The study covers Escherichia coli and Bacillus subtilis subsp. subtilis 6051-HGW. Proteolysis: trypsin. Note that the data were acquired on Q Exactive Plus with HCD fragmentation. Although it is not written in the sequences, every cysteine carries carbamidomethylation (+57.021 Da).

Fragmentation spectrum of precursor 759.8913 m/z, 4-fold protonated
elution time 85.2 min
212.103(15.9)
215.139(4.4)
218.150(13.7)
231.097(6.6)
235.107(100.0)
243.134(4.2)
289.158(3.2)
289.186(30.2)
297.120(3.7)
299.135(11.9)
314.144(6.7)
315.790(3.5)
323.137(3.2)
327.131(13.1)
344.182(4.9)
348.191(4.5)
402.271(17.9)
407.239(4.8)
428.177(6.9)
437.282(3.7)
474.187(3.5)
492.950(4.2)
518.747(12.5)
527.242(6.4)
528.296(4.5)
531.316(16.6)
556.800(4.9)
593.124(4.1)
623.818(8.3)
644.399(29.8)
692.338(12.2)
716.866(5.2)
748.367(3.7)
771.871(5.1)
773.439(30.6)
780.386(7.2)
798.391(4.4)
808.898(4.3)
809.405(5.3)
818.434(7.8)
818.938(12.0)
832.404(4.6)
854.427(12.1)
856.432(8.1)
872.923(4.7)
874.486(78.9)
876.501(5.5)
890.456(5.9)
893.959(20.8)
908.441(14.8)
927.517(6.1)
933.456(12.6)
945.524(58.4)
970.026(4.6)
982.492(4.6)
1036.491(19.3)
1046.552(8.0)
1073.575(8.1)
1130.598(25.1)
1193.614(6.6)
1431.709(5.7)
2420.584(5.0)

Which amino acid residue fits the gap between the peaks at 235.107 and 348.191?
The peaks are 113.084 apart, matching leucine or isoleucine (L/I) with residue mass 113.084.

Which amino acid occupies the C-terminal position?
K, that is, lysine.

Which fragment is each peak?
218.150 -> y2; 289.186 -> y3; 402.271 -> y4; 531.316 -> y5; 644.399 -> y6; 773.439 -> y7; 874.486 -> y8; 945.524 -> y9; 1073.575 -> y10; 1130.598 -> y11; 235.107 -> b2; 348.191 -> b3; 692.338 -> b12++; 854.427 -> b16++; 982.492 -> b19++; 927.517 -> y9-H2O; 556.800 -> y11-H2O++; 818.434 -> y17-H2O++; 212.103 -> internal PN; 215.139 -> internal EI-CO; 231.097 -> internal TE; 243.134 -> internal EI; 299.135 -> internal PNS; 314.144 -> internal QGQ; 344.182 -> internal TEI; 428.177 -> internal PNSE; 527.242 -> internal PNSEV; 818.938 -> y17-H2O++ M+1

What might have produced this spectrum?
- YALPNSEVMIHQPLGGAQGQATEIEIAAK	confident, 99%

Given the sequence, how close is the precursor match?
From the calculated m/z, 759.8919, an error of -0.8 ppm follows.

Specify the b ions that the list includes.
b2, b3, b12, b16 and b19.

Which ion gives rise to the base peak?
That's b2 at m/z 235.107, in other words the first 2 residues (YA), charge 1+.